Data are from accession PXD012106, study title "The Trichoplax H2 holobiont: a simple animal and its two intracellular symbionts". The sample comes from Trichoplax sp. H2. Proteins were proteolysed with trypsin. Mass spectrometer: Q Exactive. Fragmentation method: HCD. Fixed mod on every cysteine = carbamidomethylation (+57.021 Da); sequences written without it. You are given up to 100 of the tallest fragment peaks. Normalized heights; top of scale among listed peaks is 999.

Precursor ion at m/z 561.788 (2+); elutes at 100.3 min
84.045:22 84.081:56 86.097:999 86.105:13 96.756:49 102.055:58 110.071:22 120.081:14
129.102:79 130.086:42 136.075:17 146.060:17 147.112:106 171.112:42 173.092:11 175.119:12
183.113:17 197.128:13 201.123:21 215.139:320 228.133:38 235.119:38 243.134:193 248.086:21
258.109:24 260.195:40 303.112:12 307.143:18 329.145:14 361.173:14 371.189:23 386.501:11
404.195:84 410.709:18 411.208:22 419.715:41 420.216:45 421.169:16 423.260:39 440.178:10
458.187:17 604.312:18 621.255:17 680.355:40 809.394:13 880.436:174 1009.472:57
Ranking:
#1 IEAEQEYLK, probability 99%
Chemical formula: C50H79N11O18 | Theoretical neutral mass: 1121.5605 Da
Fragment annotation:
147.112	y1
260.195	y2
423.260	y3
680.355	y5
809.394	y6
880.436	y7
1009.472	y8
243.134	b2
129.102	y1-H2O
130.086	y1-NH3
215.139	a2
258.109	internal-EQ
329.145	internal-AEQ
421.169	internal-QEY
458.187	internal-EAEQ
84.045	imm(E-H2O)
84.081	imm(K-NH3)
86.097	imm(L/I)
102.055	imm(E)
136.075	imm(Y)